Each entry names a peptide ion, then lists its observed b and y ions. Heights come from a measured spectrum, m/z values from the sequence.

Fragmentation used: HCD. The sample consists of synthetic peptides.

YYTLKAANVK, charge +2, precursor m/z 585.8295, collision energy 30
(1024.546, 0.13) = b9, (1007.588, 0.08) = y9, (925.478, 0.20) = b8, (844.525, 0.97) = y8, (743.477, 0.42) = y7,
(630.393, 0.65) = y6, (541.266, 0.08) = b4, (512.777, 0.08) = b9^2, (504.298, 0.63) = y9^2, (502.298, 0.51) = y5,
(463.243, 0.05) = b8^2, (431.261, 0.10) = y4, (428.182, 0.40) = b3, (422.766, 1.00) = y8^2, (360.224, 0.06) = y3,
(327.134, 0.63) = b2, (246.181, 0.09) = y2, (147.113, 0.62) = y1

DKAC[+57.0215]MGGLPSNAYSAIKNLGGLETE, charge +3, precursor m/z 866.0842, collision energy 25
(1231.653, 0.17) = y12, (1174.572, 0.67) = b23^2, (1110.051, 0.44) = b22^2, (1073.584, 0.13) = y10, (1053.509, 0.33) = b21^2,
(1024.998, 0.17) = b20^2, (996.487, 0.35) = b19^2, (960.500, 0.20) = y9, (939.945, 0.13) = b18^2, (833.364, 0.52) = b8,
(762.334, 0.09) = b15^2, (726.816, 0.14) = b14^2, (683.300, 0.09) = b13^2, (606.237, 0.09) = b5, (605.278, 0.09) = y6,
(601.768, 0.36) = b12^2, (475.197, 0.08) = b4, (378.151, 0.17) = y3, (249.108, 1.00) = y2, (148.060, 0.36) = y1

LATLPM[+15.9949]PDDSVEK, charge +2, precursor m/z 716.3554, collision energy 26
(1318.620, 0.01) = y12, (1285.598, 0.01) = b12, (1247.582, 0.04) = y11, (1156.555, 0.01) = b11, (1146.535, 0.04) = y10,
(1057.487, 0.01) = b10, (1033.451, 1.00) = y9, (970.455, 0.03) = b9, (936.398, 0.04) = y8, (855.428, 0.01) = b8,
(789.362, 0.16) = y7, (692.310, 0.01) = y6, (659.813, 0.02) = y12^2, (643.348, 0.02) = b6, (624.295, 0.05) = y11^2,
(577.283, 0.02) = y5, (573.771, 0.14) = y10^2, (517.229, 0.82) = y9^2, (496.313, 0.01) = b5, (468.703, 0.01) = y8^2,
(462.256, 0.03) = y4, (399.260, 0.09) = b4, (375.224, 0.01) = y3, (286.176, 0.37) = b3, (276.155, 0.02) = y2,
(185.128, 0.08) = b2, (147.113, 0.01) = y1

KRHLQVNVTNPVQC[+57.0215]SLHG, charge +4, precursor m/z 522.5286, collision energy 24
(897.425, 0.01) = y8, (833.422, 0.01) = y15^2, (800.372, 0.01) = y7, (701.304, 0.29) = y6, (693.902, 0.05) = b12^2,
(644.368, 0.04) = b11^2, (595.841, 1.00) = b10^2, (573.245, 0.06) = y5, (538.820, 0.02) = b9^2, (506.237, 0.01) = y9^2,
(488.296, 0.03) = b8^2, (462.937, 0.02) = b12^3, (449.216, 0.06) = y8^2, (438.762, 0.01) = b7^2, (429.914, 0.02) = b11^3,
(413.214, 0.01) = y4, (397.563, 0.01) = b10^3, (351.155, 0.03) = y6^2, (213.098, 0.01) = y2

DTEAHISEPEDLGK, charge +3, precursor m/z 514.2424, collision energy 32
(1124.558, 0.01) = y10, (987.499, 0.20) = y9, (883.379, 0.07) = b8, (874.415, 0.46) = y8, (787.383, 0.07) = y7,
(754.337, 0.10) = b7, (713.346, 0.08) = y13^2, (667.305, 0.20) = b6, (662.823, 0.33) = y12^2, (658.341, 1.00) = y6,
(598.301, 0.17) = y11^2, (562.783, 0.31) = y10^2, (561.288, 0.21) = y5, (554.221, 0.16) = b5, (432.245, 0.25) = y4,
(417.162, 0.01) = b4, (377.672, 0.01) = b7^2, (346.124, 0.02) = b3, (334.156, 0.01) = b6^2, (329.674, 0.74) = y6^2,
(317.218, 0.35) = y3, (217.082, 0.31) = b2, (204.134, 0.26) = y2, (159.113, 0.01) = y3^2, (147.113, 0.13) = y1

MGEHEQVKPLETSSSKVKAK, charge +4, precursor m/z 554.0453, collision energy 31
(1274.731, 0.02) = y12, (1177.679, 0.02) = y11, (1064.595, 0.10) = y10, (939.435, 0.05) = b8, (934.465, 0.03) = b17^2,
(880.002, 0.05) = y16^2, (834.504, 0.08) = y8, (820.883, 0.02) = b15^2, (815.480, 0.04) = y15^2, (811.340, 0.50) = b7,
(777.367, 0.04) = b14^2, (751.451, 0.02) = y14^2, (747.472, 0.10) = y7, (733.851, 0.03) = b13^2, (712.272, 0.25) = b6,
(701.917, 0.09) = y13^2, (694.711, 0.70) = y19^3, (689.690, 0.16) = b19^3, (675.704, 0.09) = y18^3, (666.010, 0.04) = b18^3,
(660.440, 0.10) = y6, (639.811, 0.07) = b11^2, (637.869, 1.00) = y12^2, (632.690, 0.29) = y17^3, (623.312, 0.02) = b17^3,
(589.343, 0.14) = y11^2, (587.004, 0.04) = y16^3, (584.213, 0.10) = b5, (575.290, 0.05) = b10^2, (573.408, 0.05) = y5,
(532.801, 0.09) = y10^2, (518.748, 0.04) = b9^2, (470.221, 0.04) = b8^2, (468.280, 0.14) = y13^3, (468.280, 0.14) = y9^2,
(455.171, 0.05) = b4, (445.313, 0.14) = y4, (425.582, 0.25) = y12^3, (417.756, 0.03) = y8^2, (374.240, 0.07) = y7^2,
(346.245, 0.07) = y3, (330.724, 0.04) = y6^2, (318.112, 0.04) = b3, (287.208, 0.02) = y5^2, (218.150, 0.12) = y2,
(189.069, 0.07) = b2, (147.113, 0.13) = y1

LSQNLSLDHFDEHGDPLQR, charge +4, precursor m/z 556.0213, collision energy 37
(1350.619, 0.01) = y11, (1213.560, 0.08) = y10, (1066.491, 0.10) = y9, (951.464, 0.07) = y8, (946.948, 0.03) = y16^2,
(889.926, 0.04) = y15^2, (833.384, 0.14) = y14^2, (822.422, 0.09) = y7, (789.868, 0.05) = y13^2, (733.326, 0.07) = y12^2,
(685.363, 0.19) = y6, (675.813, 0.17) = y11^2, (628.341, 0.05) = y5, (607.283, 0.07) = y10^2, (555.925, 0.02) = y14^3,
(513.314, 1.00) = y4, (489.220, 0.01) = y12^3, (476.236, 0.06) = y8^2, (450.878, 0.01) = y11^3, (443.225, 0.01) = b4,
(416.262, 0.03) = y3, (411.714, 0.07) = y7^2, (303.178, 0.02) = y2, (257.161, 0.01) = y4^2, (201.123, 0.08) = b2,
(175.119, 0.09) = y1

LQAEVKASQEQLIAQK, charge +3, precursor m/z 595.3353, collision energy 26
(1342.769, 0.01) = y12, (1325.706, 0.01) = b12, (1243.700, 0.01) = y11, (1212.622, 0.01) = b11, (1115.605, 0.03) = y10,
(1084.563, 0.01) = b10, (1044.568, 0.02) = y9, (957.536, 0.01) = y8, (955.521, 0.01) = b9, (835.957, 0.08) = y15^2,
(829.478, 0.03) = y7, (819.446, 0.01) = b15^2, (771.928, 1.00) = y14^2, (755.417, 0.01) = b14^2, (740.430, 0.01) = b7,
(736.409, 0.10) = y13^2, (719.899, 0.01) = b13^2, (700.435, 0.02) = y6, (671.888, 0.08) = y12^2, (669.393, 0.01) = b6,
(663.357, 0.02) = b12^2, (622.354, 0.04) = y11^2, (606.815, 0.02) = b11^2, (572.377, 0.03) = y5, (558.306, 0.01) = y10^2,
(542.785, 0.01) = b10^2, (541.298, 0.01) = b5, (479.272, 0.01) = y8^2, (478.264, 0.01) = b9^2, (459.293, 0.03) = y4,
(442.230, 0.01) = b4, (415.243, 0.01) = y7^2, (414.235, 0.01) = b8^2, (350.721, 0.01) = y6^2, (346.208, 0.05) = y3,
(313.187, 0.03) = b3, (275.171, 0.01) = y2, (242.150, 0.22) = b2, (147.113, 0.01) = y1

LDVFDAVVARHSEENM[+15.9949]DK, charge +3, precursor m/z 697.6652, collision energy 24
(989.452, 0.38) = y17^2, (931.939, 0.55) = y16^2, (882.404, 1.00) = y15^2, (808.870, 0.65) = y14^2, (760.388, 0.05) = b7,
(751.357, 0.40) = y13^2, (715.838, 0.22) = y12^2, (666.304, 0.30) = y11^2, (616.770, 0.09) = y10^2, (612.330, 0.04) = b11^2,
(590.282, 0.11) = b5, (328.187, 0.19) = b3, (229.118, 0.38) = b2, (147.113, 0.08) = y1

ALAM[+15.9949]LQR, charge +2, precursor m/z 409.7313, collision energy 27
(747.418, 0.03) = y6, (634.334, 1.00) = y5, (563.297, 0.26) = y4, (516.285, 0.01) = b5, (416.262, 0.25) = y3,
(403.201, 0.03) = b4, (374.213, 0.10) = y6^2, (317.671, 0.15) = y5^2, (303.178, 0.09) = y2, (282.152, 0.04) = y4^2,
(256.166, 0.07) = b3, (185.128, 0.39) = b2, (175.119, 0.09) = y1

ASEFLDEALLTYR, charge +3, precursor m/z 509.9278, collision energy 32
(865.478, 0.14) = y7, (792.341, 0.14) = b7, (665.398, 0.48) = y5, (552.314, 1.00) = y4, (548.271, 0.13) = b5,
(439.230, 0.48) = y3, (435.187, 0.20) = b4, (338.182, 0.19) = y2, (288.119, 0.15) = b3, (175.119, 0.41) = y1,
(159.076, 0.39) = b2

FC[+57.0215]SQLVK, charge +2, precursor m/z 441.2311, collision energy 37
(734.387, 0.71) = y6, (636.281, 0.03) = b5, (574.356, 0.95) = y5, (523.197, 0.11) = b4, (487.324, 0.12) = y4,
(395.138, 0.09) = b3, (367.697, 0.02) = y6^2, (359.265, 0.52) = y3, (308.106, 0.46) = b2, (246.181, 0.75) = y2,
(147.113, 1.00) = y1

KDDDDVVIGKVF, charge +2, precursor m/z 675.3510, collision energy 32
(1221.600, 0.06) = y11, (1184.616, 0.01) = b11, (1106.573, 0.03) = y10, (1085.547, 0.25) = b10, (991.546, 0.02) = y9,
(957.452, 0.42) = b9, (900.431, 0.91) = b8, (876.519, 0.02) = y8, (787.347, 1.00) = b7, (761.492, 0.03) = y7,
(688.278, 0.55) = b6, (662.424, 0.07) = y6, (592.812, 0.87) = b11^2, (589.210, 0.29) = b5, (563.355, 0.17) = y5,
(543.277, 0.04) = b10^2, (474.183, 0.24) = b4, (450.719, 0.01) = b8^2, (450.271, 0.36) = y4, (394.177, 0.02) = b7^2,
(393.250, 0.17) = y3, (359.156, 0.14) = b3, (265.155, 0.47) = y2, (244.129, 0.16) = b2, (166.086, 0.23) = y1